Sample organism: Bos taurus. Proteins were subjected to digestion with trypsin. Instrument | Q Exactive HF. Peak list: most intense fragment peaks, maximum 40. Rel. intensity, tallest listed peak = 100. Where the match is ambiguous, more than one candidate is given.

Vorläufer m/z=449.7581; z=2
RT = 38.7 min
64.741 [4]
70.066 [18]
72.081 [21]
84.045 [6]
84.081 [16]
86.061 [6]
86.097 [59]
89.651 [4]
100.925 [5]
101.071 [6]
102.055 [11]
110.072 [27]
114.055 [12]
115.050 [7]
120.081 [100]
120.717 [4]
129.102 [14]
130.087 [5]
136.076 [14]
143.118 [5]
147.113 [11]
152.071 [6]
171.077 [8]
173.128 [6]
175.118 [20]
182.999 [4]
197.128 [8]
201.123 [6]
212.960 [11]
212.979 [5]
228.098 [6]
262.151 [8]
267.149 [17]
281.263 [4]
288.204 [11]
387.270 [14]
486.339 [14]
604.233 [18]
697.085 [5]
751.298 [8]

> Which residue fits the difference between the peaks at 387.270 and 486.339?
Subtraction gives 99.069, which matches the residue mass of valine (V) (99.068).

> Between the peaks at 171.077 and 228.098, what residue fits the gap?
The spacing comes out at 57.021. That corresponds to glycine (G), residue mass 57.021.

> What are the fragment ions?
175.118 (y1), 288.204 (y2), 387.270 (y3), 486.339 (y4), 114.055 (b1), 171.077 (b2), 228.098 (b3), 86.061 (a1), 72.081 (imm V), 84.045 (imm Q-NH3), 86.097 (imm L/I), 101.071 (imm Q)

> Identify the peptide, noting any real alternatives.
#1 (ac)-AGGGQVVLR (very high)

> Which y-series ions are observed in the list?
y1, y2, y3 and y4.

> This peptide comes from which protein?
Alpha-ketoglutarate-dependent dioxygenase alkB homolog 7, mitochondrial (ALKBH7, Q2M2S8), residues 2 to 10.